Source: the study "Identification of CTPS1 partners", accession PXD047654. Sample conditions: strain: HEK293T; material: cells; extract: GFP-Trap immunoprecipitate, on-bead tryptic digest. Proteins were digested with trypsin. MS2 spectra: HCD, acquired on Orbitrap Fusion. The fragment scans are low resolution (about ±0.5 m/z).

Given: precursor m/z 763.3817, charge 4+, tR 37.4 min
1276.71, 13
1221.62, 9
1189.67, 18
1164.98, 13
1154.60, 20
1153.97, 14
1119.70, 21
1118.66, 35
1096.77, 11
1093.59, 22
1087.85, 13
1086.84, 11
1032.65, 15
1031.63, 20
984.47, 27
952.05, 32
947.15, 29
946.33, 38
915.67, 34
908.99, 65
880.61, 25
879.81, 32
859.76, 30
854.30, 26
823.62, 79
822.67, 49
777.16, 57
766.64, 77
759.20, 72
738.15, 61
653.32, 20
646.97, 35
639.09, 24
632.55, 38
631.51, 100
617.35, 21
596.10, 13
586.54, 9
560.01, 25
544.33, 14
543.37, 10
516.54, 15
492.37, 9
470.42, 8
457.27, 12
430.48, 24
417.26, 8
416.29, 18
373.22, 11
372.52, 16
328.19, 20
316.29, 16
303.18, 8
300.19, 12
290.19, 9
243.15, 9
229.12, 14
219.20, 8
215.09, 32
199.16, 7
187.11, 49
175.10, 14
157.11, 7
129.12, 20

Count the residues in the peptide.
Peptide length = 29 residues.

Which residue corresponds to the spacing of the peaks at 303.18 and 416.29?
The distance between the peaks is 113.11, which fits the residue mass of leucine or isoleucine (L/I), 113.08.

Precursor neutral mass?
Result 3049.498 Da; calc: (m/z − 1.00728) × 4.

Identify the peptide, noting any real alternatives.
DVIEEHGPSEKAINGPTSASGDDISKLQR (99%)

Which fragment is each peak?
ion	m/z
y1 +R	175.10
y2 +Q	303.18
y3 +L	416.29
y4 +K	544.33
y5 +S	631.51
y5++	316.29
y7 +DI	859.76
y9 +GD	1031.63
y9++	516.54
y10 +S	1118.66
y10++	560.01
y11 +A	1189.67
y12 +S	1276.71
y14++ +PT	738.15
y15++ +G	766.64
y16++ +N	823.62
y18++ +AI	915.67
y23++	1164.98
y23+++	777.16
y24+++ +H	822.67
y27+++ +IEE	946.33
b2 +DV	215.09
b3 +I	328.19
b4 +E	457.27
b10	1093.59
b11 +K	1221.62
b12++ +A	646.97
b22++	1096.77
b23++ +D	1153.97
y1-H2O	157.11
a2	187.11
a3	300.19
y7++ or b8-H2O++	430.48
y21++ or b22-H2O++	1087.85
precursor-H2O++++	759.20
y5 13C	632.55
y9 13C	1032.65
y10 13C	1119.70

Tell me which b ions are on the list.
b2, b3, b4, b10, b11, b12, b22 and b23.

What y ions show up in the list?
y1, y2, y3, y4, y5, y7, y9, y10, y11, y12, y14, y15, y16, y18, y23, y24 and y27.

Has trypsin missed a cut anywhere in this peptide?
The count is 2, after K11 and K26.